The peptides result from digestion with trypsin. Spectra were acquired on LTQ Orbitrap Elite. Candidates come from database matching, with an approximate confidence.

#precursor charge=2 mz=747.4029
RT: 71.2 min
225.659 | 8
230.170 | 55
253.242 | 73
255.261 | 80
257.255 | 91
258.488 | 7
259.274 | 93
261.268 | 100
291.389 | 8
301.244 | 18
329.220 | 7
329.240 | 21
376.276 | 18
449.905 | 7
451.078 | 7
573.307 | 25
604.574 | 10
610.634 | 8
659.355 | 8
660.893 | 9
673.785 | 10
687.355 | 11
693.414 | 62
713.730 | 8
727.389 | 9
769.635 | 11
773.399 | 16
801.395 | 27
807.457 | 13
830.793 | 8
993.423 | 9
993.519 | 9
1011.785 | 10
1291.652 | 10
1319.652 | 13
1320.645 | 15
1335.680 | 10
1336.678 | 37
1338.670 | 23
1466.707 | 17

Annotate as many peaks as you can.
376.276 = y1, 693.414 = y4, 807.457 = y5, 329.240 = b1, 573.307 = b3, 687.355 = b4, 801.395 = b5, 301.244 = a1, 659.355 = a4, 773.399 = a5, 230.170 = whole tag

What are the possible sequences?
{"(tmt)-VEDNNPGYK(tmt)": "secure, 99%"}

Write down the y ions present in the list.
y1, y4 and y5.